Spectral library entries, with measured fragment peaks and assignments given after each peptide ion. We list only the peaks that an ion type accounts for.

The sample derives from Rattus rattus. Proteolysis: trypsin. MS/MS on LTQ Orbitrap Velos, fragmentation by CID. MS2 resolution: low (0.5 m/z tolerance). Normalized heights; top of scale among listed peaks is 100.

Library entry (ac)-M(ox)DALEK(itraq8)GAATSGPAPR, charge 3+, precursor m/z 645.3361
(305.19, 18) = b2
(376.20, 45) = b3
(440.33, 54) = y4
(441.43, 11) = y4 13C
(489.19, 31) = b4
(497.30, 99) = y5
(498.29, 19) = y5 13C
(554.39, 79) = b7^2
(584.33, 42) = y6
(585.39, 11) = y6 13C
(589.97, 100) = b8^2
(618.27, 15) = b5
(659.10, 18) = y11^2
(675.70, 35) = b10^2
(685.45, 60) = y7
(686.43, 16) = y7 13C
(710.59, 33) = b11-H2O^2
(714.62, 19) = y12-H2O^2
(719.58, 25) = b11^2
(723.61, 16) = y12^2
(748.05, 16) = b12^2
(756.49, 53) = y8
(757.49, 19) = y8 13C
(832.25, 22) = b14^2
(884.53, 23) = y10
(885.66, 10) = y10 13C
Certainty: almost certain, 99%

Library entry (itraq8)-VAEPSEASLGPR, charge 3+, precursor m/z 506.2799
(175.06, 9) = y1
(272.30, 7) = y2
(329.27, 63) = y3
(404.33, 20) = b1
(442.37, 13) = y4
(450.50, 13) = b6-H2O^2
(457.44, 54) = y9^2
(459.43, 9) = b6^2
(475.38, 14) = b2
(529.32, 34) = y5
(530.33, 7) = y5 13C
(538.40, 19) = b8^2
(548.37, 59) = y11-H2O^2
(586.01, 53) = b9-H2O^2
(595.02, 40) = b9^2
(600.36, 18) = y6
(601.38, 8) = y6 13C
(604.36, 100) = b3
(605.38, 21) = b3 13C
(623.37, 11) = b10^2
(1057.57, 12) = b8-H2O
(1058.62, 7) = b8-H2O 13C
Certainty: almost certain, 99%

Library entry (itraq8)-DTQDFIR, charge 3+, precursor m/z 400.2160
(175.13, 61) = y1
(275.91, 15) = y4^2
(288.22, 57) = y2
(325.35, 22) = b3^2
(373.97, 22) = b4-H2O^2
(420.39, 70) = b1
(421.32, 7) = b1 13C
(435.35, 68) = y3
(436.28, 21) = y3 13C
(503.26, 11) = b2-H2O
(521.37, 15) = b2
(550.32, 100) = y4
(551.40, 31) = y4 13C
(678.46, 8) = y5
Certainty: almost certain, 99%